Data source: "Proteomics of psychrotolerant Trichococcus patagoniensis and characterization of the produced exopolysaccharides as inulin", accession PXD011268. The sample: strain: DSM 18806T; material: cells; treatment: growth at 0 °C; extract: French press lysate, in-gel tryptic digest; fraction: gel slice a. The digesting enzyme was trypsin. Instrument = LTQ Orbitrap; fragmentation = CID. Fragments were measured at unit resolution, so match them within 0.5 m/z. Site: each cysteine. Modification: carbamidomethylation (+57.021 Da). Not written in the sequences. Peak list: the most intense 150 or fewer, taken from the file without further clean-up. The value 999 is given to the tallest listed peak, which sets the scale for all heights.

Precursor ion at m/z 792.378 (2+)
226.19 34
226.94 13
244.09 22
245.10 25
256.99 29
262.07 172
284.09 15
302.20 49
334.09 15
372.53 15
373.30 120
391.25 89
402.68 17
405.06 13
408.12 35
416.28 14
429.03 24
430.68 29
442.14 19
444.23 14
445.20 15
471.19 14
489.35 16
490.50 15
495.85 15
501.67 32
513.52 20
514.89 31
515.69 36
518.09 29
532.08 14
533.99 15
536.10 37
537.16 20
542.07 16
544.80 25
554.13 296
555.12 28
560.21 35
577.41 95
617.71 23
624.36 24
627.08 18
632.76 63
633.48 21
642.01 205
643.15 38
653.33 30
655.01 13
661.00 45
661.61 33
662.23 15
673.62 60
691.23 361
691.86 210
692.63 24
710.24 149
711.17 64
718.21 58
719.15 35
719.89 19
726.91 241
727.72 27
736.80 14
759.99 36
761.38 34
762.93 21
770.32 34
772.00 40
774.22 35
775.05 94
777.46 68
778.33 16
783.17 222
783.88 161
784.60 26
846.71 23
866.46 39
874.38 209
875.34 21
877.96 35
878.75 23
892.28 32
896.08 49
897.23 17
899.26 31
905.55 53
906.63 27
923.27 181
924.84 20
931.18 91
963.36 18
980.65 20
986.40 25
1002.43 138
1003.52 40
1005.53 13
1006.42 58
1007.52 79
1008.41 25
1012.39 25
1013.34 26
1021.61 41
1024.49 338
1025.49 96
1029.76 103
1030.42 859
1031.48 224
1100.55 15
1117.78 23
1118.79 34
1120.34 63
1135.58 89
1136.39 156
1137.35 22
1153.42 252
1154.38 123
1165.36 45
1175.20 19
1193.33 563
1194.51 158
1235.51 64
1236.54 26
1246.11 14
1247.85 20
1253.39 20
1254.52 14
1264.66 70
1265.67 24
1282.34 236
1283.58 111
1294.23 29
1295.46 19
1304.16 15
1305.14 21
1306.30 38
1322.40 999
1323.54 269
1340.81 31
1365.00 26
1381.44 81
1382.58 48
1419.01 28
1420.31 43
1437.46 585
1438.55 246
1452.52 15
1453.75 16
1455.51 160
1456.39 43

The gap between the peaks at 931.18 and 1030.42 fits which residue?
The match is valine (V): gap 99.24, residue mass 99.07.

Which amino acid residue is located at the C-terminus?
That is lysine (K).

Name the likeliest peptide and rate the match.
MAVEETGRGVYEDK
Posterior probability: 99%
Could also be: none

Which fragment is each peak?
y2-H2O (244.09), y2-NH3 (245.10), y2 (262.07), b3 (302.20), y3 (391.25), y4-H2O (536.10), y4 (554.13), y4 M+1 (555.12), b5 (560.21), y10 2+ (577.41), y11 2+ (642.01), y5 (653.33), y12 2+ (691.23), y6 (710.24), y6 M+1 (711.17), b7 (718.21), b7 M+1 (719.15), y13 2+ (726.91), p-H2O 2+ (783.17), y7 (866.46), b8 (874.38), b8 M+1 (875.34), y8 (923.27), b9 (931.18), a10 (1002.43), y9-H2O (1006.42), b10-H2O (1012.39), b10-NH3 (1013.34), y9 (1024.49), y9 M+1 (1025.49), b10 (1030.42), b10 M+1 (1031.48), y10-H2O (1135.58), y10-NH3 (1136.39), y10-NH3 M+1 (1137.35), y10 (1153.42), y10 M+1 (1154.38), b11 (1193.33), b11 M+1 (1194.51), y11 (1282.34), b12 (1322.40), b12 M+1 (1323.54), y12 (1381.44), y12 M+1 (1382.58), b13 (1437.46), b13 M+1 (1438.55)

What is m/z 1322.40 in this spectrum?
The peak at m/z 1322.40 comes from b12, that is, the first 12 residues (MAVEETGRGVYE), charge 1+.

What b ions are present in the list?
b3, b5, b7, b8, b9, b10, b11, b12 and b13.